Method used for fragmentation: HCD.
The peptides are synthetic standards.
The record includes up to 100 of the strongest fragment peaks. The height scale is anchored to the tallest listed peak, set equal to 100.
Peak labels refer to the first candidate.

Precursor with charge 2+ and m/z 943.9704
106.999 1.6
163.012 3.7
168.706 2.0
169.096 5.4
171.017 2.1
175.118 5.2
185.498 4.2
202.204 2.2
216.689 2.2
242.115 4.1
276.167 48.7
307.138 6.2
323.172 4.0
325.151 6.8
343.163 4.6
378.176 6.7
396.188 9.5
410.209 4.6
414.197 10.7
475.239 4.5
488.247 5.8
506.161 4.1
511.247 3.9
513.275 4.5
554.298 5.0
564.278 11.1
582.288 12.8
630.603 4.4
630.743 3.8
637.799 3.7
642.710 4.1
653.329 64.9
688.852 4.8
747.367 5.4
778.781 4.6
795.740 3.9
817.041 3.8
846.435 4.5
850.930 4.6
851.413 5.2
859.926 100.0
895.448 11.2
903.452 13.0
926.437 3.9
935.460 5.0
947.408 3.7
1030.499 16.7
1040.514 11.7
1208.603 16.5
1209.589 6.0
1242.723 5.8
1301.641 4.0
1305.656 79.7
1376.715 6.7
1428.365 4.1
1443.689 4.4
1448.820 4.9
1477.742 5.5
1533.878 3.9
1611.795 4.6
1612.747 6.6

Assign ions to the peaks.
175.118 → y1 +R
276.167 → y2 +T
488.247 → y4 +PD
747.367 → y7 +TSA
846.435 → y8 +V
903.452 → y9 +G
1040.514 → y10 +H
1208.603 → y12 +PA
1305.656 → y13 +P
653.329 → y13(2+)
688.852 → y14(2+) +A
1477.742 → y15 +T
859.926 → y18(2+) +PGS
895.448 → y19(2+) +A
169.096 → b2 +PA
323.172 → b4 +PG
410.209 → b5 +S
511.247 → b6 +T
582.288 → b7 +A
1611.795 → b18
850.930 → y18-H2O(2+)
851.413 → y18-NH3(2+)
564.278 → b7-H2O
554.298 → a7
935.460 → parent-NH3(2+)
242.115 → internal PGS
343.163 → internal PGST
414.197 → internal PGSTA

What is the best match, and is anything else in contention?
#1 PAPGSTAPPAHGVTSAPDTR (firm, 99%)

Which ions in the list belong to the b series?
b2, b4, b5, b6, b7 and b18.

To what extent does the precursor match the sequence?
Compared with the calculated m/z (943.9714), the error amounts to -1.1 ppm.

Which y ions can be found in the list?
y1, y2, y4, y7, y8, y9, y10, y12, y13, y14, y15, y18 and y19.

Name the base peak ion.
The peak at m/z 859.926 is assigned to y18(2+), which represents the last 18 residues (PGSTAPPAHGVTSAPDTR), charge 2+.